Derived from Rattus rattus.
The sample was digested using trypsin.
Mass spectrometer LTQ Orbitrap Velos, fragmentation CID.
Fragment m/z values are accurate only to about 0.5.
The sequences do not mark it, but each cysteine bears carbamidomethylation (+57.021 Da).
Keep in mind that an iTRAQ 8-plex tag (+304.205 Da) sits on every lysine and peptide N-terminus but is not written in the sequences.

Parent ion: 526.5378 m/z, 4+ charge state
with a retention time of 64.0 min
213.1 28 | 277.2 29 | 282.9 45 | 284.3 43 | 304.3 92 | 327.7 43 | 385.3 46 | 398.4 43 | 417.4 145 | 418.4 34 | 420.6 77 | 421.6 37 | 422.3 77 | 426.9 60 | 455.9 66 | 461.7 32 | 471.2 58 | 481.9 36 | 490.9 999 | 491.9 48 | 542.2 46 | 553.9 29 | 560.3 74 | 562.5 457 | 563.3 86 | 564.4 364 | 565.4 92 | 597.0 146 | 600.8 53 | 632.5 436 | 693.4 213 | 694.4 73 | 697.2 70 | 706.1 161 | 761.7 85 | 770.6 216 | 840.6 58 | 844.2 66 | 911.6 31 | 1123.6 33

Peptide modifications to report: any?
No.

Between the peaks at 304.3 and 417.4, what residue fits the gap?
The interval measures 113.1 and matches leucine or isoleucine (L/I), residue mass 113.1.

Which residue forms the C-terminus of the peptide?
Residue: arginine (R).

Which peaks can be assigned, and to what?
b3(2+) at 490.9; y9(2+) at 562.5; b6(2+) at 632.5; y4 at 564.4; b8(2+) at 770.6; y5 at 693.4; b7(2+) at 706.1; b5(2+) at 597.0; y3 at 417.4; y2 at 304.3; y4 13C at 565.4; b8-H2O(2+) at 761.7; y5 13C at 694.4; b7-H2O(2+) at 697.2; b9(2+) at 844.2; b2(2+) at 426.9; y6 at 840.6; y4(2+) at 282.9; y3 13C at 418.4; y9 at 1123.6; y7 at 911.6

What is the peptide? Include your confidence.
DKQPDAFEFLER, probability 0.99

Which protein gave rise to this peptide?
CCAAT/enhancer-binding protein zeta (Cebpz, D3ZNU1, Rattus norvegicus), residues 155 to 166.

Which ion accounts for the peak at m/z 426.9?
The peak at m/z 426.9 is b2(2+): the first 2 residues (DK), charge 2+.